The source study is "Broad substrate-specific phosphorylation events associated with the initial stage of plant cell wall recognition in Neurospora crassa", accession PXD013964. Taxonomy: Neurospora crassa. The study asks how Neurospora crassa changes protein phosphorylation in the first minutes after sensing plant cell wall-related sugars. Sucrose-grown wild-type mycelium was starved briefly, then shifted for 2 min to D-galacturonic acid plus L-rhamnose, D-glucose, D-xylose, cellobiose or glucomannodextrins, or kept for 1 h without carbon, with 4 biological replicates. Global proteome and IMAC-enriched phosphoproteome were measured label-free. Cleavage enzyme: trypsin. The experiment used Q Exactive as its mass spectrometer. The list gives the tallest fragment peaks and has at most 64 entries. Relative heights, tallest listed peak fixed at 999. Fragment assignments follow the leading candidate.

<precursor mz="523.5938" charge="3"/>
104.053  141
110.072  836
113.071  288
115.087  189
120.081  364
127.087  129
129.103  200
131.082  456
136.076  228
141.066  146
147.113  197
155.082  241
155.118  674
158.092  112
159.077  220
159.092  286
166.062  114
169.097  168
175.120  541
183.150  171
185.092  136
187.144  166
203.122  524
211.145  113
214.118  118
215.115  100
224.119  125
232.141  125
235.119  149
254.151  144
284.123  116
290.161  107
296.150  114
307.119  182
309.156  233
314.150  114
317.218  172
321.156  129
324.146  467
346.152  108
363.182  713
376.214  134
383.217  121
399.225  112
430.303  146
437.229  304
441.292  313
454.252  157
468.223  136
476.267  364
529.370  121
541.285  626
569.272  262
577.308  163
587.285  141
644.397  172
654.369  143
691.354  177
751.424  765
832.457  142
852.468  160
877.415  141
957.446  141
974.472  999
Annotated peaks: 175.120 = y1 +R, 232.141 = y2 +G, 363.182 = y3 +M, 476.267 = y4 +I, 577.308 = y5 +T, 691.354 = y6 +N, 877.415 = y8 +GE, 974.472 = y9 +P, 159.077 = b2 +GT, 158.092 = y1-NH3, 215.115 = y2-NH3, 346.152 = y3-NH3, 957.446 = y9-NH3, 141.066 = b2-H2O, 254.151 = b3-H2O, 131.082 = a2, 284.123 = internal PGE, 437.229 = internal LWH, 104.053 = immonium M, 110.072 = immonium H, 159.092 = immonium W
Assignment: GTLWHPGENTIMGR [near certain, 99%]
PTMs: none
Molecular formula: C68H105N21O20S
Calculated monoisotopic mass: 1567.7565 Da
Precursor error: +1.9 ppm
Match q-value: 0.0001
Protein match: Large ribosomal subunit protein bL27m (mrp7, Q1K730)
Species: Neurospora crassa
Measured neutral mass: 1567.760 Da
Order not shown by the fragments: G1-T2, L3-H5, G7-E8